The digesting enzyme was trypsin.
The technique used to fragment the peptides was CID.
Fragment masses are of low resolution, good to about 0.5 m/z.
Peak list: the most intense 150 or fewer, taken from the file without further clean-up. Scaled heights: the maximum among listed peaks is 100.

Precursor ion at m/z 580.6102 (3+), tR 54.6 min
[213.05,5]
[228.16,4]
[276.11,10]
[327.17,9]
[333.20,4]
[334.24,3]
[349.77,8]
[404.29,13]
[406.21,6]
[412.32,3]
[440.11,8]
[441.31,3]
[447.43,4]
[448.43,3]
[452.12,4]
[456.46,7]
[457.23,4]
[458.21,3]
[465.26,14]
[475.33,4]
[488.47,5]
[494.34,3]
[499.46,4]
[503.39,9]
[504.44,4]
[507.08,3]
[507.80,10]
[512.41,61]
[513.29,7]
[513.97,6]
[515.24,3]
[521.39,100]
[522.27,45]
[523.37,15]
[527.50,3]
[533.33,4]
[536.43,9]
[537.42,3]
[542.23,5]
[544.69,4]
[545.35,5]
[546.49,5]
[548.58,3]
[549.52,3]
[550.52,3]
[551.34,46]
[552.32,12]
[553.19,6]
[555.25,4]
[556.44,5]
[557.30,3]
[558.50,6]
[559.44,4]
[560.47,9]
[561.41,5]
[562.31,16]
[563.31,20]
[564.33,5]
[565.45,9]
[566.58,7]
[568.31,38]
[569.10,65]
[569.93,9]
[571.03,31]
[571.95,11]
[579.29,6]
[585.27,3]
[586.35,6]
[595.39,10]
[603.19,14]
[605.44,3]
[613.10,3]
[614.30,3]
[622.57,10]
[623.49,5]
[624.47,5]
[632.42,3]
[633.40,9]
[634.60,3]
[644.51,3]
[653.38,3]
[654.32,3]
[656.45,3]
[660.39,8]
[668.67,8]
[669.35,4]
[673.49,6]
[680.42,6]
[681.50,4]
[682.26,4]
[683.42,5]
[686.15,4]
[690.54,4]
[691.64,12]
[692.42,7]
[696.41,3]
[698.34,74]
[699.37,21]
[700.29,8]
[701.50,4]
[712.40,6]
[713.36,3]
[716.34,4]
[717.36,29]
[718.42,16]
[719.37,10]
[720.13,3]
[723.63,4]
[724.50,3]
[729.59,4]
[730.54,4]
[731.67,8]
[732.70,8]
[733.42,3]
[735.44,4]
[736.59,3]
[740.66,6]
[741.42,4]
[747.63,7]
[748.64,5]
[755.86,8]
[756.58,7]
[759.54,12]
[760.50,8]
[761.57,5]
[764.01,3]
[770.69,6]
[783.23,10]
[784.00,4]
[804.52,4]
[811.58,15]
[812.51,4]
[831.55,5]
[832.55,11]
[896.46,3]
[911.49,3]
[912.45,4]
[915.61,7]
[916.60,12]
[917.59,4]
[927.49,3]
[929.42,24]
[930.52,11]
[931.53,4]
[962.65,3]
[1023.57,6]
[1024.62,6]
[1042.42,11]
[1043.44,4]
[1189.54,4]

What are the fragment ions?
276.11 -> y2 +TR, 551.34 -> y4 +FQ, 698.34 -> y5 +F, 811.58 -> y6 +I, 1023.57 -> y8 +PD, 512.41 -> y8 2+, 569.10 -> y9 2+ +N, 633.40 -> y10 2+ +Q, 475.33 -> b5, 603.19 -> b6 +Q, 717.36 -> b7 +N, 929.42 -> b9 +PD, 465.26 -> b9 2+, 1042.42 -> b10 +I, 1189.54 -> b11 +F, 595.39 -> b11 2+, 503.39 -> y8-H2O 2+, 560.47 -> y9-H2O 2+, 404.29 -> y3 or b4, 552.32 -> y4 iso1, 699.37 -> y5 iso1, 718.42 -> b7 iso1, 812.51 -> y6 iso1, 930.52 -> b9 iso1, 1043.44 -> b10 iso1

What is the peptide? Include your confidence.
QMGSAQNPDIFFQTR
Conf.: almost certain
Alternative assignments: -

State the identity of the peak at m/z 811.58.
The peak at m/z 811.58 comes from y6, that is, the last 6 residues (IFFQTR), charge 1+.

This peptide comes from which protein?
Pyruvate:ferredoxin oxidoreductase (SAMN02745229_01393, A0A1M5XY24, Butyrivibrio fibrisolvens), residues 215 to 229.

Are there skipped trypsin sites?
None present.